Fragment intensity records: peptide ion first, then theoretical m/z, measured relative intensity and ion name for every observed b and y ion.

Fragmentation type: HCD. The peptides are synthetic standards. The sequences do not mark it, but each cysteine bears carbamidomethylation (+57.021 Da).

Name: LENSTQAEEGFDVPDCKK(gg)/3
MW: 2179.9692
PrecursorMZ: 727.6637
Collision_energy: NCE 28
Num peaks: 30
243.134 8 b2
261.156 3 y1
357.177 3 b3
381.184 35 y5²⁺
389.251 3 y2
430.718 4 y6²⁺
444.209 2 b4
545.257 1 b5
549.281 12 y3
664.308 7 y4
673.315 4 b6
719.319 1 y11²⁺
744.352 6 b7
761.361 100 y5
818.867 1 y13²⁺
860.429 9 y6
869.391 3 y14²⁺
873.395 5 b8
912.907 2 y15²⁺
969.929 7 y16²⁺
975.456 11 y7
1002.437 4 b9
1034.450 1 y17²⁺
1059.459 5 b10
1122.525 1 y8
1179.546 5 y9
1206.527 2 b11
1308.589 2 y10
1321.554 11 b12
1420.623 1 b13

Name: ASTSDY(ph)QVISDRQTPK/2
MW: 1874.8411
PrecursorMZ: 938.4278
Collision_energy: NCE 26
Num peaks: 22
244.166 70 y2
345.213 17 y3
473.272 3 y4
629.373 43 y5
707.840 60 y11²⁺
744.400 13 y6
765.353 21 y12²⁺
808.869 36 y13²⁺
816.849 5 b14²⁺
831.432 100 y7
833.271 13 b7
859.393 38 y14²⁺
902.909 16 y15²⁺
932.340 35 b8
944.516 56 y8
1043.584 22 y9
1045.424 27 b9
1171.643 16 y10
1247.483 17 b11
1403.584 6 b12
1531.642 12 b13
1632.690 17 b14

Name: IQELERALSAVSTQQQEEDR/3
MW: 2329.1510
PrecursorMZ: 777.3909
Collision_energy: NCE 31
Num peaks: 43
175.119 37 y1
242.150 47 b2
290.146 22 y2
371.193 15 b3
385.214 4 b6²⁺
402.678 2 y6²⁺
419.188 18 y3
420.732 14 b7²⁺
466.707 5 y7²⁺
477.274 8 b8²⁺
484.277 3 b4
517.231 6 y8²⁺
520.790 16 b9²⁺
548.231 31 y4
556.309 11 b10²⁺
560.747 3 y9²⁺
605.843 4 b11²⁺
610.281 2 y10²⁺
613.319 2 b5
649.359 3 b12²⁺
676.290 50 y5
745.858 6 y13²⁺
804.348 71 y6
840.457 19 b7
859.427 5 y15²⁺
923.948 7 y16²⁺
932.407 45 y7
953.541 24 b8
980.490 21 y17²⁺
1033.454 49 y8
1040.573 15 b9
1045.011 60 y18²⁺
1109.041 9 y19²⁺
1111.611 65 b10
1120.487 100 y9
1210.679 42 b11
1219.555 13 y10
1290.592 4 y11
1297.711 12 b12
1377.624 7 y12
1398.759 5 b13
1526.817 4 b14
1561.745 2 y14

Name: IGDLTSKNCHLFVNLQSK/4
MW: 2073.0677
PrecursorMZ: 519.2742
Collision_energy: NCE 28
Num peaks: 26
147.113 3 y1
171.113 4 b2
234.145 6 y2
286.140 6 b3
362.203 3 y3
475.287 5 y4
543.309 1 y9²⁺
559.291 6 y14³⁺
563.769 15 b10²⁺
589.330 8 y5
596.986 11 y15³⁺
620.311 3 b11²⁺
623.324 1 y10²⁺
635.328 11 y16³⁺
654.335 100 y17³⁺
680.346 4 y11²⁺
688.399 12 y6
693.845 2 b12²⁺
743.380 1 b13²⁺
744.393 7 y12²⁺
787.909 12 y13²⁺
800.401 5 b14²⁺
835.467 19 y7
838.433 11 y14²⁺
894.975 1 y15²⁺
948.551 6 y8

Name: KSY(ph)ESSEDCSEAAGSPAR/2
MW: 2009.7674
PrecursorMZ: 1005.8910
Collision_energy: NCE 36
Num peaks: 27
175.119 22 y1
216.134 12 b2
246.156 3 y2
343.209 48 y3
430.241 15 y4
459.164 11 b3
487.262 49 y5
558.299 43 y6
588.207 16 b4
629.337 58 y7
675.239 7 b5
727.245 2 b12²⁺
758.379 19 y8
762.271 2 b6
845.411 29 y9
891.313 11 b7
1005.442 100 y10
1120.469 58 y11
1166.371 2 b9
1249.511 26 y12
1336.543 42 y13
1382.445 3 b11
1423.575 52 y14
1524.520 3 b13
1552.618 17 y15
1795.648 2 y16
1882.680 3 y17

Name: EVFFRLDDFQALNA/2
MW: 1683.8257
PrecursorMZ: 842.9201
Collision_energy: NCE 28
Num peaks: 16
204.098 100 y2
229.118 37 b2
317.182 28 y3
376.187 8 b3
388.219 9 y4
516.278 8 y5
649.314 80 b10²⁺
679.356 15 b5
684.833 86 b11²⁺
792.440 8 b6
907.467 23 b7
1022.494 40 b8
1169.563 45 b9
1297.621 51 b10
1368.658 77 b11
1481.742 55 b12

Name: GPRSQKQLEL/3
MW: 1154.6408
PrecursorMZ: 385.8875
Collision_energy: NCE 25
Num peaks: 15
132.102 84 y1
155.081 2 b2
261.145 3 y2
311.183 7 b3
327.688 10 b6²⁺
391.717 56 b7²⁺
398.215 3 b4
448.259 99 b8²⁺
501.291 4 y8²⁺
512.780 100 b9²⁺
526.273 26 b5
549.817 2 y9²⁺
630.382 4 y5
654.368 18 b6
782.427 8 b7

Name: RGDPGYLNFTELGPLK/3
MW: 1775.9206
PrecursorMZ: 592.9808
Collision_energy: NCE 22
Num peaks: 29
147.113 5 y1
323.651 8 b6²⁺
329.157 7 b3
357.250 9 y3
379.226 4 y7²⁺
380.193 16 b7²⁺
414.271 23 y4
437.214 12 b8²⁺
452.761 10 y8²⁺
483.231 24 b5
509.782 11 y9²⁺
510.749 25 b9²⁺
527.355 16 y5
561.272 9 b10²⁺
566.324 10 y10²⁺
625.794 5 b11²⁺
646.294 100 b6
656.398 28 y6
682.336 3 b12²⁺
710.846 5 b13²⁺
724.893 2 y13²⁺
757.445 58 y7
759.378 34 b7
873.421 34 b8
904.514 32 y8
1018.557 41 y9
1020.490 6 b9
1131.641 3 y10
1250.580 4 b11